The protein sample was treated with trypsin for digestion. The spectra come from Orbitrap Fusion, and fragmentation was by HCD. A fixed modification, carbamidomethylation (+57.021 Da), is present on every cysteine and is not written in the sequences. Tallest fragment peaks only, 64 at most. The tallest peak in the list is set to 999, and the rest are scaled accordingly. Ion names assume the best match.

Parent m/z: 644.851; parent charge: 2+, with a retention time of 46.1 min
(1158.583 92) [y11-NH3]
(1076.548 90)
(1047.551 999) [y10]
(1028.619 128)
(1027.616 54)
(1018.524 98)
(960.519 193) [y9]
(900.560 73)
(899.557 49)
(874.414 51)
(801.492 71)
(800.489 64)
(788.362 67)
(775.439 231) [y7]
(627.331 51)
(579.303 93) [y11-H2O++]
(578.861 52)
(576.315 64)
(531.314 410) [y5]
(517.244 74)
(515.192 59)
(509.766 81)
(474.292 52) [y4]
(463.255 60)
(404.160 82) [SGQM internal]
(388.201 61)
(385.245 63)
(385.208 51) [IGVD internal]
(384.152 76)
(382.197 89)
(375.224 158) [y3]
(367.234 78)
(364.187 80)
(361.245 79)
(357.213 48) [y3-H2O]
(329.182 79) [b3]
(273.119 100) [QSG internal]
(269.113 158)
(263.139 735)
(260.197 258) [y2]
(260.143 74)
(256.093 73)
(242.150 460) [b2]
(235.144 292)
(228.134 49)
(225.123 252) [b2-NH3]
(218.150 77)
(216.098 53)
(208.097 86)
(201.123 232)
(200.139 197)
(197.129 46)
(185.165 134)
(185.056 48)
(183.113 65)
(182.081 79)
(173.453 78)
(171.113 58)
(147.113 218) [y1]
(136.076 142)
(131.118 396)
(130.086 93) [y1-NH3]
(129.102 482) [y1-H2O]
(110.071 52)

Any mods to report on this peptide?
None.

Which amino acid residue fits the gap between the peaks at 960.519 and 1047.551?
The gap equals 87.032 and corresponds to serine (S), which has a residue mass of 87.032.

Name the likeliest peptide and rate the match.
LQSGQMIGVDLK (99%)
Likely also present: MKQVLNEILAK (2+, m/z 643.88): 218.150 -> y2, 260.143 -> b2, 388.201 -> b3, 800.489 -> y7, 899.557 -> y8, 1027.616 -> y9